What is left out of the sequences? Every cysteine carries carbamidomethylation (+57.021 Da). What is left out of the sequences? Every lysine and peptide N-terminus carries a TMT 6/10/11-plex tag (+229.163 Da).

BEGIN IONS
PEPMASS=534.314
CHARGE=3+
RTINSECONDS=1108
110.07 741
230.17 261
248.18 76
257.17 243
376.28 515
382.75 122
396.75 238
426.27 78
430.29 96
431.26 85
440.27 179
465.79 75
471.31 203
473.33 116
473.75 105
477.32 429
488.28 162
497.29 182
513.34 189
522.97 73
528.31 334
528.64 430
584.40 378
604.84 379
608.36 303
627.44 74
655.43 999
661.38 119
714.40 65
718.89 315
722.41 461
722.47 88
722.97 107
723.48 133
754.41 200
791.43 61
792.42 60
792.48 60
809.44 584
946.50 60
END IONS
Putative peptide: LQLAHSNMTK, 99%
Monoisotopic mass: 1599.9172 Da
Explained intensity: 73%
Bond coverage: 8 of 9
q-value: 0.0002
Source protein: Coiled-coil domain-containing protein 183 (CCDC183, Q5T5S1)
Protein positions: 389-398
Taxon: Homo sapiens
Neutral mass: 1599.920 Da
Order not fixed by the main ion series: L1-Q2
Identified fragments:
376.28 y1
477.32 y2
608.36 y3
722.41 y4
809.44 y5
946.50 y6
473.75 y6++
471.31 b2
584.40 b3
655.43 b4
396.75 b5++
440.27 b6++
497.29 b7++
791.43 y5-H2O
792.42 y5-NH3
431.26 b6-H2O++
488.28 b7-H2O++
627.44 a4
528.31 prec-H2O+++
528.64 prec-NH3+++
110.07 Imm-H
230.17 tag ion

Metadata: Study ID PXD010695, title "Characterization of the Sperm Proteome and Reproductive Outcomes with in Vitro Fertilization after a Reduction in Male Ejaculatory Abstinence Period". Biological source: Homo sapiens. Recorded for this sample: material: sperm from semen; clinical group: normal. Enzyme used for proteolysis: trypsin. Tandem mass spectra were obtained on Orbitrap Fusion by means of HCD fragmentation.